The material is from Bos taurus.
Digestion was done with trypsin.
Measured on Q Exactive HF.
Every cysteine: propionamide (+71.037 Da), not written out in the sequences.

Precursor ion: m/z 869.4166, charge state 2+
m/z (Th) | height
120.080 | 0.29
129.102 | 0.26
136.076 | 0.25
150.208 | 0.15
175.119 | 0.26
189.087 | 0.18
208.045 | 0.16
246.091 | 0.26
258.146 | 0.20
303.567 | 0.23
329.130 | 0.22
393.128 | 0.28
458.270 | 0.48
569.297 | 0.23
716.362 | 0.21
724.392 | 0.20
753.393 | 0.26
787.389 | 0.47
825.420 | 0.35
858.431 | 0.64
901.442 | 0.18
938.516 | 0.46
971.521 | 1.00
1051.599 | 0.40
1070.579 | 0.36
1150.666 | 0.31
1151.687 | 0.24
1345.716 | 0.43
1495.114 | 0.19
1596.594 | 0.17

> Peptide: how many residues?
Peptide length = 15 residues.

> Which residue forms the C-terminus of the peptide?
Arginine, symbol R.

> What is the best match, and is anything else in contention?
NMM[Oxidation]FQVLAAEEPSVR (99%)

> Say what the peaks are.
mz,ion
175.119,y1
458.270,y4
716.362,y6
787.389,y7
858.431,y8
971.521,y9
1070.579,y10
1345.716,y12
246.091,b2
393.128,b3
569.297,y5-H2O
329.130,b3-CH4SO
120.080,immonium F

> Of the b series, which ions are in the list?
b2 and b3.

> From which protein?
Sepiapterin reductase (SPR, Q17QK8), residues 184 to 198.

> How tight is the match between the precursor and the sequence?
Compared with the calculated m/z (869.4186), the error amounts to -2.3 ppm.

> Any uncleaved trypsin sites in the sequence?
Missed cleavages: none.